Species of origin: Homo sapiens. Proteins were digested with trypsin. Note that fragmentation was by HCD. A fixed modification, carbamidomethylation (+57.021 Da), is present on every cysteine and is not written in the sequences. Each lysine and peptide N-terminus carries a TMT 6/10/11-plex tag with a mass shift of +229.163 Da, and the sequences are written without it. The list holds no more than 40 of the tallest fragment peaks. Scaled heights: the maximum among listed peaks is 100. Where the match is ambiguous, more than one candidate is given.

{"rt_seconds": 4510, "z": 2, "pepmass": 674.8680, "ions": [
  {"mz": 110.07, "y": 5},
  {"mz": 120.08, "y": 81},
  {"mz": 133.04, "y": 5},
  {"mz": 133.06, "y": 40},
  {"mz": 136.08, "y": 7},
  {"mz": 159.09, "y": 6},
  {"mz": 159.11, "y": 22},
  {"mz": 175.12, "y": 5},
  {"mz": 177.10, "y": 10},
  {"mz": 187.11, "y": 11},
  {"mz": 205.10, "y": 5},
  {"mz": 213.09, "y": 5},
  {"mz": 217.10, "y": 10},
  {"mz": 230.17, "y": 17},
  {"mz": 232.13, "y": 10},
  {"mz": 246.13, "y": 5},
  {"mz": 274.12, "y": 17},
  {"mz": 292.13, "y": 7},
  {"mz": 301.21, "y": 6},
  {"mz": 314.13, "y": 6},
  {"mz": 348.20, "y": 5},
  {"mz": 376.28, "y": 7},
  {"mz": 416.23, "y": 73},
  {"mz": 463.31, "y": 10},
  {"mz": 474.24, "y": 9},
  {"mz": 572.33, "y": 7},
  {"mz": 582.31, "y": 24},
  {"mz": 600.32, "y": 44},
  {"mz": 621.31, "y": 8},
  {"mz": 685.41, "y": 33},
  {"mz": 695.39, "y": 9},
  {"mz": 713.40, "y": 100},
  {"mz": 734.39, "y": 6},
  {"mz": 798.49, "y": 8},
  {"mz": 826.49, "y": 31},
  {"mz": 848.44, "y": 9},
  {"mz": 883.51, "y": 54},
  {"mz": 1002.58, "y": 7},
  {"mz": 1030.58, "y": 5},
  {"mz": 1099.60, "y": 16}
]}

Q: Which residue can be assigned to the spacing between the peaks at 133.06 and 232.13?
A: The distance between the peaks is 99.07, which fits the residue mass of valine (V), 99.07.

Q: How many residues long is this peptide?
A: The peptide is 11 residues long.

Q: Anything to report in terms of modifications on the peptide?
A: No modifications to list.

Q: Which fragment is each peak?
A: 133.06: y(1)+ | 232.13: y(2)+ | 301.21: b(1)+ | 416.23: b(2)+ | 600.32: b(4)+ | 713.40: b(5)+ | 826.49: b(6)+ | 883.51: b(7)+ | 1030.58: b(8)+ | 582.31: b(4)-H2O+ | 695.39: b(5)-H2O+ | 1099.60: b(9)-H2O+ | 572.33: a(4)+ | 685.41: a(5)+ | 798.49: a(6)+ | 1002.58: a(8)+ | 159.11: internal SV-CO | 177.10: internal GF-CO | 187.11: internal SV | 205.10: internal GF | 213.09: internal DP | 274.12: internal GFS-H2O | 292.13: internal GFS | 120.08: imm(F) | 230.17: cleaved tag

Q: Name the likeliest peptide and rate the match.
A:
1. ADPSLLGFSVN	99%